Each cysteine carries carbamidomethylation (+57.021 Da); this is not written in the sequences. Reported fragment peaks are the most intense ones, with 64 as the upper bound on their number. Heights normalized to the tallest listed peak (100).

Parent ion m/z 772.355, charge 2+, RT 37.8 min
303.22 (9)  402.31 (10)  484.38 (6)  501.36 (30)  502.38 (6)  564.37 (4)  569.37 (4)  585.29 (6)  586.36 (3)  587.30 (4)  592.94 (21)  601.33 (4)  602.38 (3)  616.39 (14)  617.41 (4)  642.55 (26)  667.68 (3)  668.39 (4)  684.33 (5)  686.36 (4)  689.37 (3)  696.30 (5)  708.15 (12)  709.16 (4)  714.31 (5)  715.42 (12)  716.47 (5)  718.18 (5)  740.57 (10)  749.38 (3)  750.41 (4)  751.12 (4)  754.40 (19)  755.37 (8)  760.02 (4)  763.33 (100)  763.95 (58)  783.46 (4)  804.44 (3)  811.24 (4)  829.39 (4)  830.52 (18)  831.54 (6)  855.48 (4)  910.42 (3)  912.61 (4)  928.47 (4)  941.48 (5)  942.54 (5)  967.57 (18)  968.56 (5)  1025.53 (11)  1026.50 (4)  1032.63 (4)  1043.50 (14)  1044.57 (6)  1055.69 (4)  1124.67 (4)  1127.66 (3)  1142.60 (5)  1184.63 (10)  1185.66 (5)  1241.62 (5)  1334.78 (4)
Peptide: EMVGCHDVDVVAGR
Confidence in the match: 99%
Chemical formula: C62H102N20O22S2 | Calculated monoisotopic mass: 1542.6919 Da | Share of listed intensity explained: 65% | Cleavages seen: 11 of 13 | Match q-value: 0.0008 | Measured neutral mass: 1542.695 Da | Cleavage: one end was not made by the enzyme | Residues the ladder does not order: A12-R14
Matched peaks:
303.22 (9)[y3+]  402.31 (10)[y4+]  484.38 (6)[n/a]  501.36 (30)[y5+]  502.38 (6)[y5+ isotope]  564.37 (4)[y10++]  569.37 (4)[n/a]  585.29 (6)[n/a]  586.36 (3)[n/a]  587.30 (4)[n/a]  592.94 (21)[y11++]  601.33 (4)[n/a]  602.38 (3)[n/a]  616.39 (14)[y6+]  617.41 (4)[y6+ isotope]  642.55 (26)[y12++]  667.68 (3)[n/a]  668.39 (4)[n/a]  684.33 (5)[n/a]  686.36 (4)[a6+]  689.37 (3)[n/a]  696.30 (5)[b6-H2O+]  708.15 (12)[y13++]  709.16 (4)[n/a]  714.31 (5)[b6+]  715.42 (12)[y7+]  716.47 (5)[y7+ isotope]  718.18 (5)[n/a]  740.57 (10)[n/a]  749.38 (3)[n/a]  750.41 (4)[n/a]  751.12 (4)[n/a]  754.40 (19)[n/a]  755.37 (8)[n/a]  760.02 (4)[n/a]  763.33 (100)[precursor-H2O++]  763.95 (58)[n/a]  783.46 (4)[n/a]  804.44 (3)[n/a]  811.24 (4)[n/a]  829.39 (4)[b7+]  830.52 (18)[y8+]  831.54 (6)[y8+ isotope]  855.48 (4)[n/a]  910.42 (3)[b8-H2O+]  912.61 (4)[n/a]  928.47 (4)[b8+]  941.48 (5)[n/a]  942.54 (5)[n/a]  967.57 (18)[y9+]  968.56 (5)[y9+ isotope]  1025.53 (11)[b9-H2O+]  1026.50 (4)[b9-H2O+ isotope]  1032.63 (4)[n/a]  1043.50 (14)[b9+]  1044.57 (6)[b9+ isotope]  1055.69 (4)[n/a]  1124.67 (4)[n/a]  1127.66 (3)[y10+]  1142.60 (5)[b10+]  1184.63 (10)[y11+]  1185.66 (5)[y11+ isotope]  1241.62 (5)[b11+]  1334.78 (4)[n/a]

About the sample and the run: The sample analysed here came from Cutibacterium granulosum DSM 20700. The protease here was trypsin. Precursors were fragmented using CID; instrument: Orbitrap Fusion Lumos. Fragment masses are of low resolution, good to about 0.5 m/z.